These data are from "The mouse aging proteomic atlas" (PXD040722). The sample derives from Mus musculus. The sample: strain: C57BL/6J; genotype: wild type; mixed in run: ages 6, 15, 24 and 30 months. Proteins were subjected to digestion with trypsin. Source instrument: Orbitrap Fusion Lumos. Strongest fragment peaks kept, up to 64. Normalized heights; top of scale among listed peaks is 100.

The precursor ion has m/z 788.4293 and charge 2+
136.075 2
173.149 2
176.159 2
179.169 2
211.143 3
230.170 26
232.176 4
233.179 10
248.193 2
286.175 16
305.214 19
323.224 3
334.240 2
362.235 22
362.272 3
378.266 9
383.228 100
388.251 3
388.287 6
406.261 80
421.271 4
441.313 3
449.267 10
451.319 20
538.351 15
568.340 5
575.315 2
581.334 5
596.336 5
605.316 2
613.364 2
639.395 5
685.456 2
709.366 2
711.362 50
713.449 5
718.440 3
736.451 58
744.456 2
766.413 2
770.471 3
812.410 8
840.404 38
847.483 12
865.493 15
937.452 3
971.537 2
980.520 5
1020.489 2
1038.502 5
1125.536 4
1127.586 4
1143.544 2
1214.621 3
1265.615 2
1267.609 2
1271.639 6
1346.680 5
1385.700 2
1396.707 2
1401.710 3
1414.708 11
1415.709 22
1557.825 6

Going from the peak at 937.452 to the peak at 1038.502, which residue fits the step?
Observed difference: 101.050. Matching residue: threonine (T). Residue mass: 101.048.

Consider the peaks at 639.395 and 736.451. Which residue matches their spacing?
Difference 97.056, in line with proline (P) (residue mass 97.053).

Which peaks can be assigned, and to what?
451.319,y1
538.351,y2
639.395,y3
736.451,y4
865.493,y5
980.520,y6
1127.586,y7
1214.621,y8
362.235,b1
449.267,b2
596.336,b3
711.362,b4
840.404,b5
937.452,b6
1038.502,b7
1125.536,b8
718.440,y4-H2O
847.483,y5-H2O
1020.489,b7-H2O
334.240,a1
421.271,a2
568.340,a3
812.410,a5
305.214,tag ion

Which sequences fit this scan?
(+304.21)-GSFDEPTSK(+304.21) [0.99]